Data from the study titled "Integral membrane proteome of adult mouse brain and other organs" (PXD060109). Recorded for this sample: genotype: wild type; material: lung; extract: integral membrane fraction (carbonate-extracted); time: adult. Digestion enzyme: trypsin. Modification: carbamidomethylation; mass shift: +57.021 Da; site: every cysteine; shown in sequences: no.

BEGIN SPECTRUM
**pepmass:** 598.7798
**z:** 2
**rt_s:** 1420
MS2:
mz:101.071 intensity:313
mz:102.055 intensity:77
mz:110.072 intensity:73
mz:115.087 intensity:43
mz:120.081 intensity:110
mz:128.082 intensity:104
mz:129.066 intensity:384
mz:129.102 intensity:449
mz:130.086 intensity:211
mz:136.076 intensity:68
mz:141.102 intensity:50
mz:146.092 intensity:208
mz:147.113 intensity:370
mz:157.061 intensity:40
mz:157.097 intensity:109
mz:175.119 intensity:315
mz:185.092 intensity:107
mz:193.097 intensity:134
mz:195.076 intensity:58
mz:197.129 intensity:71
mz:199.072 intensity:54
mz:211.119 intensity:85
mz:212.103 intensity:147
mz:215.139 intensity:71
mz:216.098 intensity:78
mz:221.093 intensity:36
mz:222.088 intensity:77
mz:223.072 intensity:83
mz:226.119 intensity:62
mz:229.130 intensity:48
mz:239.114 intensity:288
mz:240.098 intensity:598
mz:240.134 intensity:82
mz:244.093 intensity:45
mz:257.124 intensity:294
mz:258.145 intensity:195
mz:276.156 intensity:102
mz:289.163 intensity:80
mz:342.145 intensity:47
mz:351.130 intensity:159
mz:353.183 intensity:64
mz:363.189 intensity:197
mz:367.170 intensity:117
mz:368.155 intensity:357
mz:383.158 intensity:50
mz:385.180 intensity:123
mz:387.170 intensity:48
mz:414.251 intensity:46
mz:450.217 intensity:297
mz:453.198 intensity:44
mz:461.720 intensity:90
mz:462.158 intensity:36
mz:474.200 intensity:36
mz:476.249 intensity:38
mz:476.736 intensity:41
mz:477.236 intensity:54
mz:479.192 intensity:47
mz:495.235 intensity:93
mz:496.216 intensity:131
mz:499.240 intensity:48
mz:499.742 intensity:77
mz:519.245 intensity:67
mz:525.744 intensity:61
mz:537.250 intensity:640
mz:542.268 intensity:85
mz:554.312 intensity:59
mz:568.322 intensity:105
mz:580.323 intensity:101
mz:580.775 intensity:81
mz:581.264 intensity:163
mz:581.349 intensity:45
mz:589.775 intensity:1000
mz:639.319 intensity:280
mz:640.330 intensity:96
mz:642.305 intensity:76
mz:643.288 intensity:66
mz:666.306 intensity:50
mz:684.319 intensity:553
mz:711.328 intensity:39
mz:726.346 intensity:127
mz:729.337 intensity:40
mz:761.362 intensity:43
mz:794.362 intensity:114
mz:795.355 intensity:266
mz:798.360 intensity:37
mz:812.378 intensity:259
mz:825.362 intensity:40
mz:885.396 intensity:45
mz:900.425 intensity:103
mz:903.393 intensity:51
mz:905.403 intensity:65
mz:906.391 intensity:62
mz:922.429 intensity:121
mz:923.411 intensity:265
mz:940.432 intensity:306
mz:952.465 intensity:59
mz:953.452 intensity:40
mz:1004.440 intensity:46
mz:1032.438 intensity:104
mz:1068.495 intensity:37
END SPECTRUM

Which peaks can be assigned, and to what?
{"147.113": "y1 +K", "276.156": "y2 +E", "363.189": "y3 +S", "450.217": "y4 +S", "537.250": "y5 +S", "684.319": "y6 +F", "812.378": "y7 +Q", "940.432": "y8 +Q", "1068.495": "y9 +Q", "257.124": "b2 +QQ", "385.180": "b3 +Q", "129.102": "y1-H2O", "130.086": "y1-NH3", "258.145": "y2-H2O", "519.245": "y5-H2O", "666.306": "y6-H2O", "794.362": "y7-H2O", "795.355": "y7-NH3", "922.429": "y8-H2O", "923.411": "y8-NH3", "461.720": "y8-H2O++", "525.744": "y9-H2O++", "239.114": "b2-H2O", "240.098": "b2-NH3", "367.170": "b3-H2O", "368.155": "b3-NH3", "495.235": "b4-H2O", "496.216": "b4-NH3", "642.305": "b5-H2O", "643.288": "b5-NH3", "729.337": "b6-H2O", "903.393": "b8-H2O", "1032.438": "b9-H2O", "101.071": "a1", "229.130": "a2", "589.775": "prec-H2O++", "102.055": "imm E", "120.081": "imm F"}

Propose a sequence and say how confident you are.
QQQQFSSSEK
Chance of being right: 99%
Not ruled out: -

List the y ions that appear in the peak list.
y1, y2, y3, y4, y5, y6, y7, y8 and y9.

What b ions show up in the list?
b2 and b3.

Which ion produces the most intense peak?
Ion prec-H2O++ is the peak at m/z 589.775: the whole peptide after loss of water.

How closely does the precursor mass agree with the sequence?
The m/z should be 598.7807 in theory, so the error is -1.6 ppm.